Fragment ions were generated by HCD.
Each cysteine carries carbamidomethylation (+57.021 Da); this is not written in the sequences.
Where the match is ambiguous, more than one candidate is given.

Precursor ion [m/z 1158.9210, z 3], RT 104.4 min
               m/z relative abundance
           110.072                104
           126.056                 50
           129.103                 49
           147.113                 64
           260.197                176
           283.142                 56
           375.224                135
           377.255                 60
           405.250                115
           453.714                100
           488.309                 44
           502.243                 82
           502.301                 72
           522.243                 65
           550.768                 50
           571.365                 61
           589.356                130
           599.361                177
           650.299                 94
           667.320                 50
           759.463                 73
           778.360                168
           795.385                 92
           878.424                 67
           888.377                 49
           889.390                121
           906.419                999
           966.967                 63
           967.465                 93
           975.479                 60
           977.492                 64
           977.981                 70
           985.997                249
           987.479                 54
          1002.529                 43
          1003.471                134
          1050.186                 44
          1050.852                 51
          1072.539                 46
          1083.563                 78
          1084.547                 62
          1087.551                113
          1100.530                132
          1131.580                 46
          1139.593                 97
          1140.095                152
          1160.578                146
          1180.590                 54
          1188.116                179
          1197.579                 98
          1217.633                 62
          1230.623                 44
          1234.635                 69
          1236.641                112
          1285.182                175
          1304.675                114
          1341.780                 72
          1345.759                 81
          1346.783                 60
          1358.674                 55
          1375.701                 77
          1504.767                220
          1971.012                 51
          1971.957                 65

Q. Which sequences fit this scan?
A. HQQQQQQPPPPPIPANGQQASSQNEGLTIDLK (prob. 0.99)

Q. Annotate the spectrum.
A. y1 at 147.113 | y2 at 260.197 | y3 at 375.224 | y4 at 488.309 | y5 at 589.356 | y7 at 759.463 | y11 at 1217.633 | y12 at 1304.675 | y13 at 1375.701 | y19²⁺ at 985.997 | y22²⁺ at 1139.593 | y23²⁺ at 1188.116 | y24²⁺ at 1236.641 | b4 at 522.243 | b5 at 650.299 | b6 at 778.360 | b7 at 906.419 | b7²⁺ at 453.714 | b8 at 1003.471 | b8²⁺ at 502.243 | b9 at 1100.530 | b9²⁺ at 550.768 | b10 at 1197.579 | b13 at 1504.767 | y1-H2O at 129.103 | y13-NH3 at 1358.674 | b7-NH3 at 889.390 | b18-H2O²⁺ at 977.492 | b18-NH3²⁺ at 977.981 | a7 at 878.424 | a8 at 975.479 | int(PAN) at 283.142 | int(PPPI) at 405.250 | int(PPPPI) at 502.301 | H immonium at 110.072 | y22²⁺ iso1 at 1140.095

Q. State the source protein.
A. Non-POU domain-containing octamer-binding protein (NONO, Q15233), residues 29 to 60.